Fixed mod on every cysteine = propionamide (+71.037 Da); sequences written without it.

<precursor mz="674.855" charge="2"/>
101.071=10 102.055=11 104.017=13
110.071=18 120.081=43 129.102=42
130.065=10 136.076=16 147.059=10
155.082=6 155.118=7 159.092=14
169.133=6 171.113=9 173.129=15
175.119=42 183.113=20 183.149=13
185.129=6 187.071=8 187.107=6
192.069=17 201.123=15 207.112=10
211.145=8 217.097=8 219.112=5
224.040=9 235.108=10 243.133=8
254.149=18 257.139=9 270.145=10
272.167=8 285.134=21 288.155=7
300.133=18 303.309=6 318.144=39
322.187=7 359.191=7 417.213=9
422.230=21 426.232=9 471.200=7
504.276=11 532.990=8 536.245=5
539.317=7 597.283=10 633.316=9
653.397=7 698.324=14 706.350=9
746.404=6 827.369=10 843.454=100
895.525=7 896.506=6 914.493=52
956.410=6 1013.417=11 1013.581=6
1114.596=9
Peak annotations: [(175.119, "y1"), (504.276, "y4"), (633.316, "y5"), (746.404, "y6"), (843.454, "y7"), (422.230, "y7++"), (914.493, "y8"), (1114.596, "y10"), (235.108, "b2"), (217.097, "b2-H2O"), (318.144, "b3-H2O"), (417.213, "b4-H2O"), (207.112, "a2"), (171.113, "int(VA)"), (173.129, "int(TV-CO)"), (183.113, "int(TV-H2O)"), (183.149, "int(PL-CO)"), (201.123, "int(TV)"), (211.145, "int(PL)"), (243.133, "int(LE)"), (270.145, "int(STV-H2O)"), (288.155, "int(STV)"), (359.191, "int(STVA)"), (102.055, "E immonium"), (120.081, "F immonium")]
Possible sequences:
1) FSTVAPLETLDR: near certain
Calculated mass: 1347.7034 Da | Backbone bonds with an ion: 7 of 11 | Source protein: Adipocyte enhancer-binding protein 1 (Aebp1, Q640N1) | Taxon: Mus musculus | Neutral mass: 1347.695 Da

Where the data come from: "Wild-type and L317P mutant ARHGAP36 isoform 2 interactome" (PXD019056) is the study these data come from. Source species: Mus musculus. Conditions of this sample: strain: NIH-3T3; material: fibroblast cells; treatment: retroviral transduction of ARHGAP36-LAP; time: 24 hours after transduction; medium: DMEM with 10% calf serum; extract: LAP tandem affinity purification (anti-GFP and S-protein beads), on-bead digest. The digesting enzyme was trypsin.